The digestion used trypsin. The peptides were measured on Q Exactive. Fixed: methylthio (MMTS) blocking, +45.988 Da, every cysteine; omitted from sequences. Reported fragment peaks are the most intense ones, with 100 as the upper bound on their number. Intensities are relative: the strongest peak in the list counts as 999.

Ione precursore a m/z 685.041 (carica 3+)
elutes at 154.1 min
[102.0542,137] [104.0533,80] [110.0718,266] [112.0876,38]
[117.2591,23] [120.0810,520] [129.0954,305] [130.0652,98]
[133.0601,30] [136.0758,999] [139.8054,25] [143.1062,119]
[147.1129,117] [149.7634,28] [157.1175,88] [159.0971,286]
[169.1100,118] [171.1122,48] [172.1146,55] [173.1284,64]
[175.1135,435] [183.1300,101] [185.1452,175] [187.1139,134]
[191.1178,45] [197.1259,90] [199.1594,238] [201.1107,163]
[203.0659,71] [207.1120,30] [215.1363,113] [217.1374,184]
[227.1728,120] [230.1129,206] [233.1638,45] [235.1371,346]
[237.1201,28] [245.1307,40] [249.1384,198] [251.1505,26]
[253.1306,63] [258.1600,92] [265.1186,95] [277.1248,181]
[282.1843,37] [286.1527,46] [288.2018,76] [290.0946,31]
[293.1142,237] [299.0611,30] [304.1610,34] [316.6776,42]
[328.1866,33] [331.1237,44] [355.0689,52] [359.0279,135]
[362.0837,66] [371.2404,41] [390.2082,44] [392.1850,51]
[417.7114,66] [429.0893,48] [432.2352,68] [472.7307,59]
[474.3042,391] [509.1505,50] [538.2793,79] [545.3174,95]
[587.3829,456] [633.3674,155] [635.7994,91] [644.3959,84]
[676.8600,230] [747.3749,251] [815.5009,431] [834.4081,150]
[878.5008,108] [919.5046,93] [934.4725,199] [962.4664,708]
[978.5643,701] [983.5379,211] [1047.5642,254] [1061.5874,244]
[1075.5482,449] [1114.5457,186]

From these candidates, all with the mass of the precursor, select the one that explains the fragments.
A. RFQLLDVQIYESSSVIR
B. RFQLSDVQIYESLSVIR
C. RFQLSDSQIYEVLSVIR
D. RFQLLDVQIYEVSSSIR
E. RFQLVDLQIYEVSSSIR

Best fit: C
Matched b and y ion counts: 4 for A, 7 for B, 14 for C, 3 for D and 4 for E.

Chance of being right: 99%
Peak annotations: 102.0542 (E immonium); 112.0876 (R-NH3 immonium); 120.0810 (F immonium); 136.0758 (Y immonium); 203.0659 (internal-SD); 265.1186 (internal-YE-CO); 288.2018 (y2); 293.1142 (internal-YE); 316.6776 (b5²⁺); 331.1237 (internal-DSQ); 417.7114 (b7²⁺); 432.2352 (b3); 472.7307 (b8-H2O²⁺); 474.3042 (y4); 538.2793 (b9²⁺); 545.3174 (b4); 587.3829 (y5); 747.3749 (b6); 815.5009 (y7); 834.4081 (b7); 934.4725 (a8); 962.4664 (b8); 978.5643 (y8); 1075.5482 (b9)